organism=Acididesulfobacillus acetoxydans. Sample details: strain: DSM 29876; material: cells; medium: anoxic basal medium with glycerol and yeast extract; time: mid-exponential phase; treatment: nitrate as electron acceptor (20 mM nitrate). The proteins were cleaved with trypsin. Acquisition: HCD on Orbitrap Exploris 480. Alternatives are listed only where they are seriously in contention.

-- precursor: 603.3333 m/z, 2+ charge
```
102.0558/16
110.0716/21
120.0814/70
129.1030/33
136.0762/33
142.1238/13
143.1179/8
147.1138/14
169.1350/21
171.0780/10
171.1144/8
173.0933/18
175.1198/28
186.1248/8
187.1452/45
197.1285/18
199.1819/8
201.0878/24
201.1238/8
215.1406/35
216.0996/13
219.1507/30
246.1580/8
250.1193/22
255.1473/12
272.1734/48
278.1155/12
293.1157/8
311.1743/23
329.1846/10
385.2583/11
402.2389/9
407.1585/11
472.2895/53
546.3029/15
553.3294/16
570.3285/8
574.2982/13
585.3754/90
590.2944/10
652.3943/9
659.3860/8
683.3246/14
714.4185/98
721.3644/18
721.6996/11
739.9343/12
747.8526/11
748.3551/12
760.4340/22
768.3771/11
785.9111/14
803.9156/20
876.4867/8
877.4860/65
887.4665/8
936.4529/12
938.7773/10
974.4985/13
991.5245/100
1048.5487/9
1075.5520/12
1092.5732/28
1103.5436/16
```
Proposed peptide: LTNYELSIPR (0.99)
Chemical formula: C54H88N14O17; Mass error: +5.7 ppm; Intensity explained: 58%; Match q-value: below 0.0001; Source protein: TIGR02677 family protein (DEACI_0469, A0A8S0W367); Location: 244-253; Stretches of unproven order: none
Annotated peaks: 175.1198 -> y1, 272.1734 -> y2, 385.2583 -> y3, 472.2895 -> y4, 585.3754 -> y5, 714.4185 -> y6, 877.4860 -> y7, 991.5245 -> y8, 1092.5732 -> y9, 215.1406 -> b2, 329.1846 -> b3, 255.1473 -> y2-17, 974.4985 -> y8-17, 1075.5520 -> y9-17, 197.1285 -> b2-18, 311.1743 -> b3-18, 187.1452 -> a2, 201.1238 -> int LS, 216.0996 -> int TN, 250.1193 -> int NY-28, 278.1155 -> int NY, 293.1157 -> int YE, 407.1585 -> int NYE, 102.0558 -> E immonium, 136.0762 -> Y immonium
Apparently also in the isolation window: PTIHFDGPALTIDQKR, charge 3, m/z 603.66; its peaks: 546.3029 -> y4, 659.3860 -> y5, 760.4340 -> y6, 768.3771 -> b7